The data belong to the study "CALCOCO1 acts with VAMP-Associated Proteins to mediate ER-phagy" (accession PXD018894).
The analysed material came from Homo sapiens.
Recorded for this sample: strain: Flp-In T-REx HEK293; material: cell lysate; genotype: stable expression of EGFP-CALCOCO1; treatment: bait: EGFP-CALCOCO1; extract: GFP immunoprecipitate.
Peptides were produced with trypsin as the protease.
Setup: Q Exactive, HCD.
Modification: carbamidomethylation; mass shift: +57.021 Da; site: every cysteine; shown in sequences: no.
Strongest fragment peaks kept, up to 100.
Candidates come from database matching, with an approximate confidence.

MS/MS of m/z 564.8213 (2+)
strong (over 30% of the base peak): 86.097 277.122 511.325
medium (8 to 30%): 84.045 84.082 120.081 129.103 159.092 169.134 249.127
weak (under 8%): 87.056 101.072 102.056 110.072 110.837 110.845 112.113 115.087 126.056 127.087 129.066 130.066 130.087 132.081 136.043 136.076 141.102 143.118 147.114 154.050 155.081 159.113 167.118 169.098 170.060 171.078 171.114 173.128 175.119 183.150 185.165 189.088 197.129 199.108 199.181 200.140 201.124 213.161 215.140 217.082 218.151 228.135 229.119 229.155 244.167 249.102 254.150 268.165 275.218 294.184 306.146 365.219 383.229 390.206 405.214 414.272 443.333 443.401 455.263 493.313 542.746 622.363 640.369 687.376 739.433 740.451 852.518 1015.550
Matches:
1) IM(diox)LVEPPVAK (prob. 90%)
Elemental formula: C51H89N11O15S; Cleavages seen: 8 of 9; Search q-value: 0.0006; Organism: Homo sapiens; Precursor neutral mass: 1127.628 Da; Order not fixed by the main ion series: P7-V8
Fragment ions: 84.045 immonium E-H2O | 84.082 immonium K-NH3 | 86.097 immonium L/I | 102.056 immonium E | 129.103 y1-H2O | 130.087 y1-NH3 | 143.118 internal VA-CO | 147.114 y1 | 169.134 internal PV-CO | 171.114 internal VA | 185.165 internal LV-CO | 197.129 internal PV | 200.140 y2-H2O | 201.124 y2-NH3 | 213.161 internal LV | 218.151 y2 | 229.119 internal VE | 249.127 a2 | 268.165 internal PVA | 277.122 b2 | 294.184 internal PPV | 365.219 internal PPVA | 390.206 b3 | 414.272 y4 | 511.325 y5 | 622.363 y6-H2O | 640.369 y6 | 739.433 y7 | 852.518 y8 | 1015.550 y9